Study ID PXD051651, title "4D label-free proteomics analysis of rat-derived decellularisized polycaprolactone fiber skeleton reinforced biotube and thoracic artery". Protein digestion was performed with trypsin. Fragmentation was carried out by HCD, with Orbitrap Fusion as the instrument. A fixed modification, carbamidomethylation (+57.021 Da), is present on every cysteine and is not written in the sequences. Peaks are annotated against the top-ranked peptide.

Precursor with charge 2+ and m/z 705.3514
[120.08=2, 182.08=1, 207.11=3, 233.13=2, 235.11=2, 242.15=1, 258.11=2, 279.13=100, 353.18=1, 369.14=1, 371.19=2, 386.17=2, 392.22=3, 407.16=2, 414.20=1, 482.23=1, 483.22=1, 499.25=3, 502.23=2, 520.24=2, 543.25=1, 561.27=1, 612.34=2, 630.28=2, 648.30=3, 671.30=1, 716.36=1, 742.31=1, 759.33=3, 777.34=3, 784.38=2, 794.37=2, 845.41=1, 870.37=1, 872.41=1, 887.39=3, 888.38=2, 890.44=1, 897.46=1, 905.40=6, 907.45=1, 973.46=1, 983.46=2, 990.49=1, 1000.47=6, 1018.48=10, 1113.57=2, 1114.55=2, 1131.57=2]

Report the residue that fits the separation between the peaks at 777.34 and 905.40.
A gap of 128.06 fits glutamine (Q), residue mass 128.06.

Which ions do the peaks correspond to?
120.08 Imm-F, 182.08 y1, 207.11 a2, 235.11 b2, 242.15 internal LQ, 258.11 internal QE, 279.13 y2, 353.18 internal LQE-H2O, 371.19 internal LQE, 386.17 internal QEQ, 392.22 y3, 407.16 b4, 414.20 internal GDLQ, 499.25 internal LQEQ, 502.23 b5-H2O, 520.24 b5, 630.28 b6-H2O, 648.30 b6, 759.33 b7-H2O, 777.34 b7, 887.39 b8-H2O, 888.38 b8-NH3, 905.40 b8, 990.49 a9, 1000.47 b9-H2O, 1018.48 b9, 1113.57 b10-H2O, 1114.55 b10-NH3, 1131.57 b10

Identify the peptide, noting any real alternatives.
SFGDLQEQLLPY
How sure: 99%

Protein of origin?
Collagen alpha-3(VI) chain (Col6a3, A0A8I6AHL9), residues 407 to 418; it is shared, with other genes numbering 1.